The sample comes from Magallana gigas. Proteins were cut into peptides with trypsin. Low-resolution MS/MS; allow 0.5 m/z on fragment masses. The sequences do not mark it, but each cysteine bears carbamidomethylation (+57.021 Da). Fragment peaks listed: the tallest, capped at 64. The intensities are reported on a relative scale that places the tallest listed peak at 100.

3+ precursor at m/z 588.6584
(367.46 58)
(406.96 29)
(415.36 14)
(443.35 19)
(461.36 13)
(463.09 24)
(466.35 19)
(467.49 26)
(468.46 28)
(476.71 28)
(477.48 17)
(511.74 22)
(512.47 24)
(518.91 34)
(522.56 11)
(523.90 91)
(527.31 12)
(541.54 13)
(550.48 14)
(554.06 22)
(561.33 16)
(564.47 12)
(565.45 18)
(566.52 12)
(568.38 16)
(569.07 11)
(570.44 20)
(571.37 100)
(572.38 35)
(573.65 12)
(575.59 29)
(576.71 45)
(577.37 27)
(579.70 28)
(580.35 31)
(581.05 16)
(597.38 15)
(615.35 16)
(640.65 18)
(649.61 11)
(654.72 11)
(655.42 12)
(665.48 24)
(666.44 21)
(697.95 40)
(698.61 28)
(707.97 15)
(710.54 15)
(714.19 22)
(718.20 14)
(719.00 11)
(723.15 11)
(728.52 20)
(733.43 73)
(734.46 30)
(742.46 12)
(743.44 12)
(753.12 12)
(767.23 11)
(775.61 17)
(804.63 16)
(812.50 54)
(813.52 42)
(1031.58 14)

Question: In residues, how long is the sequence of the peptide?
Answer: 16 residues long.

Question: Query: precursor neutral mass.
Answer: 1762.953 Da, obtained as 3 × (m/z − 1.00728).

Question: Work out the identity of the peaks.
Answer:
m/z 466.35: y3 +QYR
m/z 565.45: y4 +V
m/z 733.43: y6 +PA
m/z 367.46: y6²⁺
m/z 468.46: y8²⁺ +SD
m/z 518.91: y9²⁺ +T
m/z 575.59: y10²⁺ +L
m/z 775.61: y14²⁺
m/z 615.35: b6
m/z 728.52: b7 +L
m/z 1031.58: b10 +TSD
m/z 714.19: b14²⁺
m/z 597.38: b6-H2O
m/z 415.36: b8²⁺ or b4
m/z 734.46: y6 M+1

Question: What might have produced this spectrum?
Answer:
1. ITISSLLTSDPAVQYR | near certain

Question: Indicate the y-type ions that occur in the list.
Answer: y3, y4, y6, y8, y9, y10 and y14.

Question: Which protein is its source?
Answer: Cadherin domain-containing protein (A0A8W8I4S0), residues 817 to 832; the same sequence is also encoded elsewhere (other genes: 1).